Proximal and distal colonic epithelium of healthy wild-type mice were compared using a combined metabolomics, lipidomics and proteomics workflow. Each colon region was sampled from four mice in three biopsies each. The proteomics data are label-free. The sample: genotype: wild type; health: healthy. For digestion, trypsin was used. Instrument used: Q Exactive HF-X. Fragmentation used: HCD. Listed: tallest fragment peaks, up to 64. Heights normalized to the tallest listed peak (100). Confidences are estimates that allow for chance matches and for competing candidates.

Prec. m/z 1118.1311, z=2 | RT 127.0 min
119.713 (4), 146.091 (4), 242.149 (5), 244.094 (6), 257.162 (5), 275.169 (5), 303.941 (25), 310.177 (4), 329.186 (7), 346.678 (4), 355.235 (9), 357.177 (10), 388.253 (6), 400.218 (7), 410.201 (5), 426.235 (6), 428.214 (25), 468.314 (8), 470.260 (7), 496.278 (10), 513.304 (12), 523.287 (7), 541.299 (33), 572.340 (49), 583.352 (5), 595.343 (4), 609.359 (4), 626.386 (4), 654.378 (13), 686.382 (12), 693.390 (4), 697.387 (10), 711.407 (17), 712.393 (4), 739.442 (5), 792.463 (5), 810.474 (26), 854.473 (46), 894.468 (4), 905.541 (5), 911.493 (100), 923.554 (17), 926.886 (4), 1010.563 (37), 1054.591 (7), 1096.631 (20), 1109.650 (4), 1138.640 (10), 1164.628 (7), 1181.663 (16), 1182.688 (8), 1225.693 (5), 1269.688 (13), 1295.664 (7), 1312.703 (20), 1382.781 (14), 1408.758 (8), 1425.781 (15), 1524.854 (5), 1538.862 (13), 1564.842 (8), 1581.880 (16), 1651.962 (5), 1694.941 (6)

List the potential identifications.
ADGLAILGVLMK(carb)VGPANPSLQK [0.90]

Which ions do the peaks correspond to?
242.149: internal LQ
244.094: b3
257.162: y2-H2O
275.169: y2
355.235: internal GLAI
357.177: b4
388.253: y3
400.218: a5
410.201: b5-H2O
426.235: internal PSLQ
428.214: b5
513.304: a6
523.287: b6-H2O
541.299: b6
572.340: y5
626.386: a7
654.378: b7
686.382: y6
693.390: b8-H2O
711.407: b8
792.463: b9-H2O
810.474: b9
854.473: y8
894.468: y9-NH3
905.541: b10-H2O
911.493: y9
923.554: b10
1010.563: y10
1054.591: b11
1164.628: y11-NH3
1181.663: y11
1225.693: b12
1295.664: y12-NH3
1312.703: y12
1408.758: y13-NH3
1425.781: y13
1524.854: y14
1564.842: y15-NH3
1581.880: y15
1694.941: y16

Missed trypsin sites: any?
No, none.

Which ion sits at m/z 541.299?
Peak at m/z 541.299, assigned b6: the first 6 residues (ADGLAI), charge 1+.